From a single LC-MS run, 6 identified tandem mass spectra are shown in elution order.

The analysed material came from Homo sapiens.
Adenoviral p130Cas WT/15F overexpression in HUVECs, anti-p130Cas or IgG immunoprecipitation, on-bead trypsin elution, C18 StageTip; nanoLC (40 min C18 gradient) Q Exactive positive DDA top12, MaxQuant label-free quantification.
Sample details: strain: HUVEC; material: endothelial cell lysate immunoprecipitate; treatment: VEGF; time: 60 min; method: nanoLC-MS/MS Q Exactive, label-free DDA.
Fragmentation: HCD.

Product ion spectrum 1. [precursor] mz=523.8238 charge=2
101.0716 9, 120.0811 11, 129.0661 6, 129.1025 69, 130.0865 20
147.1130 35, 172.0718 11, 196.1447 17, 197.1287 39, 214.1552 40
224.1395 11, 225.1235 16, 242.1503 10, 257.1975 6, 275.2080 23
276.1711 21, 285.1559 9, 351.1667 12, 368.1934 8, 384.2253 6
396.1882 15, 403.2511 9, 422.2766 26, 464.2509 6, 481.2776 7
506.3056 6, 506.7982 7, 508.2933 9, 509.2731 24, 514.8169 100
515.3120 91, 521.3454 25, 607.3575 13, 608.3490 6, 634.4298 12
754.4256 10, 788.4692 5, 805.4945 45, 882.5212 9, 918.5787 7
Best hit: QLGNIVFKK (very high)
Explained peaks:
mz,ion
101.0716,a1
120.0811,F immonium
129.1025,y1-H2O
130.0865,y1-NH3
147.1130,y1
172.0718,internal GN
214.1552,a2
224.1395,b2-H2O
225.1235,b2-NH3
242.1503,b2
257.1975,y2-H2O
275.2080,y2
276.1711,internal FK
285.1559,internal LGN
384.2253,internal GNIV
396.1882,b4-NH3
403.2511,y7++
422.2766,y3
508.2933,b5-H2O
509.2731,b5-NH3
514.8169,parent-H2O++
515.3120,parent-NH3++
521.3454,y4
607.3575,b6-H2O
634.4298,y5
754.4256,b7-H2O
788.4692,y7-NH3
805.4945,y7
882.5212,b8-H2O
918.5787,y8

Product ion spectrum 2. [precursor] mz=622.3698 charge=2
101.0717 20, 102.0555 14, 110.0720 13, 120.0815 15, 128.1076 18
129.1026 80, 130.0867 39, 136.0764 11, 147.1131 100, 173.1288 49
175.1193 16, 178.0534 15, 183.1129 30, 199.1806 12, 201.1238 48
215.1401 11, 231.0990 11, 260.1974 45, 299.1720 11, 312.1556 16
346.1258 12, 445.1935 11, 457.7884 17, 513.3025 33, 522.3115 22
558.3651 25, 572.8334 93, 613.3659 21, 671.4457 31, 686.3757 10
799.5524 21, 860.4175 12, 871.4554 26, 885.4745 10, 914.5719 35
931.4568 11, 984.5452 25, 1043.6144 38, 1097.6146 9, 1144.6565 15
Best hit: VTEDKINALIK (very high)
Explained peaks:
mz,ion
102.0555,E immonium
129.1026,y1-H2O
130.0867,y1-NH3
147.1131,y1
173.1288,a2
183.1129,b2-H2O
201.1238,b2
231.0990,internal TE
260.1974,y2
299.1720,internal INA
312.1556,b3-H2O
346.1258,internal TED
445.1935,b4
457.7884,y8++
513.3025,y9-H2O++
522.3115,y9++
558.3651,y5
572.8334,y10++
613.3659,parent-H2O++
671.4457,y6
686.3757,b6
799.5524,y7
871.4554,b8
914.5719,y8
984.5452,b9
1043.6144,y9
1097.6146,b10
1144.6565,y10

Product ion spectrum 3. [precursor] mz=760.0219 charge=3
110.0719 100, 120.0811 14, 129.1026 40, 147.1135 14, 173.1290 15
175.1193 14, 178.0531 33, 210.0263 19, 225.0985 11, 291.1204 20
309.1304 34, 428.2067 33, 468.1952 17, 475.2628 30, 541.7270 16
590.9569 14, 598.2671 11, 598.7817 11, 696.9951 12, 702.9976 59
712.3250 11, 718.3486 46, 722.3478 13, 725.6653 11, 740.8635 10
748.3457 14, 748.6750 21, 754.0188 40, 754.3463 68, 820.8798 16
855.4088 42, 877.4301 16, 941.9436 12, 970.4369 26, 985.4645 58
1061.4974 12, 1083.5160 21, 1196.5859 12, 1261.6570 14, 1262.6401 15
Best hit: NGHSEIC[Carbamidomethyl]HFLLDHGADVNSR (very high)
Explained peaks:
mz,ion
110.0719,H immonium
120.0811,F immonium
175.1193,y1
225.0985,internal HS
291.1204,b3-H2O
309.1304,b3
428.2067,y8++
468.1952,b8++
475.2628,y4
541.7270,b9++
598.2671,b10++
702.9976,y18+++
712.3250,b12++
718.3486,y7
740.8635,y13++
754.0188,parent-H2O+++
754.3463,parent-NH3+++
820.8798,y14++
855.4088,y8
877.4301,y15++
941.9436,y16++
970.4369,y9
985.4645,y17++
1083.5160,y10
1196.5859,y11

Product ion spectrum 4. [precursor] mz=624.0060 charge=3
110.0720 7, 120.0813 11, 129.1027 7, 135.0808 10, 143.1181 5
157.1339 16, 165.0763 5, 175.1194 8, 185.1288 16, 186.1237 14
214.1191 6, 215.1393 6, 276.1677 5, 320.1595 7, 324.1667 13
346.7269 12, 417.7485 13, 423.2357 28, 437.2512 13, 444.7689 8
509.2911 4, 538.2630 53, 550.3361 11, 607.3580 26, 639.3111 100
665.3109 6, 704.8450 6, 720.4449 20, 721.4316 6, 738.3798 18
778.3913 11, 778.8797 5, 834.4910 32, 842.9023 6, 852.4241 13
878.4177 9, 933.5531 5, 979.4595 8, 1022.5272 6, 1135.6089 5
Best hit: [Acetyl]-QKVSHLLGINVTDFTR (high)
Explained peaks:
mz,ion
110.0720,H immonium
120.0813,F immonium
175.1194,y1
186.1237,internal NV-CO
214.1191,internal NV
276.1677,y2
320.1595,y5++
324.1667,internal VSH
423.2357,y3
437.2512,internal VSHL
538.2630,y4
607.3580,b11-H2O++
639.3111,y5
738.3798,y6
852.4241,y7
1022.5272,y9
1135.6089,y10

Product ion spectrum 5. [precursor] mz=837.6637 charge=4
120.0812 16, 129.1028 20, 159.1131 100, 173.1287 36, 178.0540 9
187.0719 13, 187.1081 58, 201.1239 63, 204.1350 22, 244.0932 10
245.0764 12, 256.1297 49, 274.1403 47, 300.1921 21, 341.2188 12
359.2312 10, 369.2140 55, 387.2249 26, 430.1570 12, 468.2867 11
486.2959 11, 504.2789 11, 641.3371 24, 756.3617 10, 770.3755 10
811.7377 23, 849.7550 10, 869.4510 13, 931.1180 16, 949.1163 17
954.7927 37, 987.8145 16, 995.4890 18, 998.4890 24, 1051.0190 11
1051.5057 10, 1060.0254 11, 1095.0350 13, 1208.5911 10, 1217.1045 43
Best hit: SVSLVADENPFAQGALKSEDC[Carbamidomethyl]FILDHGKDGK (high)
Explained peaks:
mz,ion
120.0812,F immonium
129.1028,y1-H2O
159.1131,a2
173.1287,internal SL-CO
187.0719,internal AD
187.1081,b2
201.1239,internal SL
204.1350,y2
244.0932,internal EN
245.0764,internal DE
256.1297,b3-H2O
274.1403,b3
300.1921,internal VSL
359.2312,a4
369.2140,b4-H2O
387.2249,b4
430.1570,internal ADEN
468.2867,b5-H2O
486.2959,b5
504.2789,y5
641.3371,y6
756.3617,y7
811.7377,y22+++
849.7550,y23+++
869.4510,y8
931.1180,y25+++
954.7927,y26+++
987.8145,y27+++
995.4890,y18++
1051.0190,y19-NH3++
1095.0350,y20++
1208.5911,y22-NH3++
1217.1045,y22++

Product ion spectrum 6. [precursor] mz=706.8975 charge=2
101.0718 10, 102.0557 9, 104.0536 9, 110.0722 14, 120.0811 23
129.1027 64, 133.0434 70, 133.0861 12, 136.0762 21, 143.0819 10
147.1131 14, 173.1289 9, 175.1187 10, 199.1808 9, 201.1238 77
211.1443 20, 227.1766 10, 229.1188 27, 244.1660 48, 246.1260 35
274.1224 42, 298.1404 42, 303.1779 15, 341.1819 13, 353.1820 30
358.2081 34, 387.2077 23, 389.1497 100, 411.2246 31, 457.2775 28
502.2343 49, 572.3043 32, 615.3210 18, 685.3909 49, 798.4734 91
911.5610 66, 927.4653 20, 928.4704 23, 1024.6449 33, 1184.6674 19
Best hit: DIC[Carbamidomethyl]LILLDVNPK (very high)
Explained peaks:
mz,ion
129.1027,y1-H2O
133.0434,C(cam) immonium
147.1131,y1
199.1808,internal LI-CO
201.1238,a2
227.1766,internal LI
229.1188,b2
244.1660,y2
246.1260,internal IC[Carbamidomethyl]-CO
274.1224,internal IC[Carbamidomethyl]
341.1819,y3-NH3
358.2081,y3
387.2077,internal IC[Carbamidomethyl]L
389.1497,b3
457.2775,y4
502.2343,b4
572.3043,y5
615.3210,b5
685.3909,y6
798.4734,y7
911.5610,y8
1024.6449,y9
1184.6674,y10